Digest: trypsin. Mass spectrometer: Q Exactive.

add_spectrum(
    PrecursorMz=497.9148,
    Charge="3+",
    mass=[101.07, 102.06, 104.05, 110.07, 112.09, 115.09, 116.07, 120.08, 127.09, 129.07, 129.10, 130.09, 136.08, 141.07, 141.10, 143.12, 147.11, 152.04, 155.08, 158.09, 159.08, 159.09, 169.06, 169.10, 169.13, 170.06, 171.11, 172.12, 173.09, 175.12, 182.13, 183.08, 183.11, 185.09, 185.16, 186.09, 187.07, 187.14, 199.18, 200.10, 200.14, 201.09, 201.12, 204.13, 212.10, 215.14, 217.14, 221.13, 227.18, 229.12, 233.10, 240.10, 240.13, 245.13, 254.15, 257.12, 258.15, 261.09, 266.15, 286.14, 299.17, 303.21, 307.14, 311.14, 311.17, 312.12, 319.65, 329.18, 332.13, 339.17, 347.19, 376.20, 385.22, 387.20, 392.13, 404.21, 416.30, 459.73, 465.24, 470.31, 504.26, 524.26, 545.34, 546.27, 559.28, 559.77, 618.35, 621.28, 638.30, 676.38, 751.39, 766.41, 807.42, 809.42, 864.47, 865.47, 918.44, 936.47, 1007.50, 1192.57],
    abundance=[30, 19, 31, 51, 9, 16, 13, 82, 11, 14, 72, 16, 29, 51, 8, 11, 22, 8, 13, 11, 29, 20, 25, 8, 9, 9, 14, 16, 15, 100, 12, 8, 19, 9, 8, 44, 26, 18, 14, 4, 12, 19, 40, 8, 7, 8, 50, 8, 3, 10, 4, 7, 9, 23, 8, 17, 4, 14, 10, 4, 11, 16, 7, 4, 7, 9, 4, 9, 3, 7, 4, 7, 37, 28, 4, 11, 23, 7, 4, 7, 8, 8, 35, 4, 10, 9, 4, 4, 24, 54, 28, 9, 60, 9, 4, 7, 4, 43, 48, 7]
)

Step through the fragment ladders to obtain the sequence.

The uncharged mass of the precursor at m/z 497.9148 (3+) is 1490.723 Da.

We read the y series from the C-terminus, starting from water plus a proton (19.018):
y1 175.12: +156.10 = R
y2 303.21: +128.09 = K
y3 416.30: +113.09 = L/I
y4 545.34: +129.04 = E
y5 676.38: +131.04 = M
y6 807.42: +131.04 = M
y7 936.47: +129.05 = E
y8 1007.50: +71.03 = A
y10 1192.57: +185.07 = tentatively A + N, or G + Q, order unknown
Between the last y ion and the whole peptide (MH+): 299.16 = tentatively L/I + W, order unknown

Together the steps give [299.16 Da][185.07 Da]AEMMELKR, with each open stretch written as its mass. Each L may be isoleucine.

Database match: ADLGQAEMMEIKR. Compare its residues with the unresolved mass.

ADL weighs 299.148, for the gap of 299.16.
GQ weighs 185.080, for the gap of 185.07.
Whole peptide: calculated 1490.722 Da, measured 1490.723.

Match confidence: firm, 99%
Explained peaks:
| m/z | ion |
|---|---|
| 175.12 | y1 |
| 807.42 | y6 |
| 676.38 | y5 |
| 1007.50 | y8 |
| 936.47 | y7 |
| 545.34 | y4 |
| 104.05 | imm(M) |
| 101.07 | imm(Q) |
| 159.08 | a2 |
| 187.07 | b2 |
| 169.06 | b2-H2O |
| 416.30 | y3 |
| 102.06 | imm(E) |
| 257.12 | internal GQA |
| 303.21 | y2 |
| 200.14 | y3-NH3 2+ |
| 158.09 | y1-NH3 |
| 404.21 | y6 2+ |
| 299.17 | internal LGQ |
| 559.28 | y9-H2O 2+ |
| 112.09 | imm(R-NH3) |
| 559.77 | y9-NH3 2+ |
| 504.26 | y8 2+ |
| 459.73 | y7-H2O 2+ |
| 1192.57 | y10 |
| 339.17 | b4-H2O |
| 286.14 | internal DLG |
| 392.13 | internal EMM |
| 332.13 | internal AEM |